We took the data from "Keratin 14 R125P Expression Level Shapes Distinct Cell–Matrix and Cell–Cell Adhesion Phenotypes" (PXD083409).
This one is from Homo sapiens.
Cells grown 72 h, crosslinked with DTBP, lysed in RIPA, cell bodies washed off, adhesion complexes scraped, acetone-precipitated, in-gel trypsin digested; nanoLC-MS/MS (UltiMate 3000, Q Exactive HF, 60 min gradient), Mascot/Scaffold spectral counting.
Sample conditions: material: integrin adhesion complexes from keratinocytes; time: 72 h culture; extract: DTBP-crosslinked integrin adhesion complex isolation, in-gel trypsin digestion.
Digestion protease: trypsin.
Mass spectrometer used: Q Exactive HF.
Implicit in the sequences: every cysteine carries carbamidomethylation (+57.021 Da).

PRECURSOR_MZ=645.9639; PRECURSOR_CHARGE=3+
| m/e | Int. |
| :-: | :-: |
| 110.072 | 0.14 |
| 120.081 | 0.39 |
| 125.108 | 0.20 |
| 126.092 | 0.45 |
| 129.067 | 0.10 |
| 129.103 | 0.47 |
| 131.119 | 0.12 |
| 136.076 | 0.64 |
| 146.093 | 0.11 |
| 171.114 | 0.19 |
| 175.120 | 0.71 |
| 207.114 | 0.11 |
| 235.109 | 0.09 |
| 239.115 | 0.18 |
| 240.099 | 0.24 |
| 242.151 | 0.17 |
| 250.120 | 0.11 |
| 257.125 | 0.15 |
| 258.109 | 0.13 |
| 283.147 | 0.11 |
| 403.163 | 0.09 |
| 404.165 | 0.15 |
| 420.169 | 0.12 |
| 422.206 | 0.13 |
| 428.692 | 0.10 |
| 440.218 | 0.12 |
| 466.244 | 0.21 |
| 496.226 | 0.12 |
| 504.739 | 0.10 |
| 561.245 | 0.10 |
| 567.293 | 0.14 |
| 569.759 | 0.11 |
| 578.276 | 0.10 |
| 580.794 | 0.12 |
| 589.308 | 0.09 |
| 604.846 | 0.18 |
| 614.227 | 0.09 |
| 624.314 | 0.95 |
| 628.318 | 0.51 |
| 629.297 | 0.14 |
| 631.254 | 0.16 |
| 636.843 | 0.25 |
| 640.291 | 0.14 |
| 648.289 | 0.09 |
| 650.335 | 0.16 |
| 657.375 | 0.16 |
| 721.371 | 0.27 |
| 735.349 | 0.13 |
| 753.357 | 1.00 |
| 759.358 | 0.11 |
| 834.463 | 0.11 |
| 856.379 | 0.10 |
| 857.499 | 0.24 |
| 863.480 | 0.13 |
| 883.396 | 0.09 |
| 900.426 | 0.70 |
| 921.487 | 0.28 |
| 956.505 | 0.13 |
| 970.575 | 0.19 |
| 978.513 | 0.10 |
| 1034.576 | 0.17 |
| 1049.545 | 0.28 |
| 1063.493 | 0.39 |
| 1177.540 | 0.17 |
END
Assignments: 175.12 -> y1, 466.24 -> y4, 567.29 -> y5, 624.31 -> y6, 753.36 -> y7, 900.43 -> y8, 1063.49 -> y9, 1177.54 -> y10, 883.40 -> y15^2, 171.11 -> b1, 759.36 -> b6, 735.35 -> y7-H2O, 856.38 -> b7-NH3, 428.69 -> b7-NH3^2, 640.29 -> precursor-NH3^3, 207.11 -> internal-YA-CO, 235.11 -> internal-YA, 120.08 -> F immonium, 136.08 -> Y immonium
Peptide: [+42.0106]-KEESDKNYFEGTGYAR
Probability correct: 80%
Other candidates: -